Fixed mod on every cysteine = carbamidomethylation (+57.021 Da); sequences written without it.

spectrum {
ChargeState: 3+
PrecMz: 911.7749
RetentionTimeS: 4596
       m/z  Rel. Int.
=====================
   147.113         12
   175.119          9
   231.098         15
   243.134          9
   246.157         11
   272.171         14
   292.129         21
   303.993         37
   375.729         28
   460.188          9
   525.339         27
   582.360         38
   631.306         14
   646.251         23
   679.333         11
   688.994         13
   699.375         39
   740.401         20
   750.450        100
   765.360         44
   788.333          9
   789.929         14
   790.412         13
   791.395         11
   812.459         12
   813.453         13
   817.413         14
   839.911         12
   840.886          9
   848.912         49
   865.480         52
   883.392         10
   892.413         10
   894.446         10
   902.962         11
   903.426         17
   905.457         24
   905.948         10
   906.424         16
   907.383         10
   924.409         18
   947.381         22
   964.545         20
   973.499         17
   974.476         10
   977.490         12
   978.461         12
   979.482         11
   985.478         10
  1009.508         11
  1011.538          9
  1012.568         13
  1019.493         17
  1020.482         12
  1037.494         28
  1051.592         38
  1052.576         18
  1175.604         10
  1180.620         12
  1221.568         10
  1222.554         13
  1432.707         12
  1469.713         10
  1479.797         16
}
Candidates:
1. TEFTQGM(+15.99)ILPTM(+15.99)NGESVDPAGPPALK (probable)
Modified residues: oxidation on M7 and oxidation on M12 | Chemical formula: C118H189N29O41S2 | Explained intensity: 44% | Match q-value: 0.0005 | Protein: Activator of 90 kDa heat shock protein ATPase homolog 1 (AHSA1, Q3T0G3) | Species: Bos taurus | Order not shown by the fragments: T1-E2, F3-I8, P10-G14, E15-S16, P19-A20, P22-L25
Ion assignments: y1 147.11, b2 231.10, y8 2+ 375.73, internal-PTM(+15.99)N 460.19, y5 525.34, y6 582.36, internal-PTM(+15.99)NGE 646.25, y8 750.45, y17-H2O 2+ 839.91, y17 2+ 848.91, y9 865.48, y18 2+ 905.46, b8-NH3 907.38, b8 924.41, y10 964.55, b9-CH4SO 973.50, a9 1009.51, b9-H2O 1019.49, b9 1037.49, y12 1180.62

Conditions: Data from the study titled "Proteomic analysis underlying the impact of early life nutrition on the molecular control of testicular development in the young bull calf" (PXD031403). Species sampled: Bos taurus. Conditions of this sample: material: testes parenchyma. Digestion protease: trypsin. Note that the data were acquired on Q Exactive with HCD fragmentation.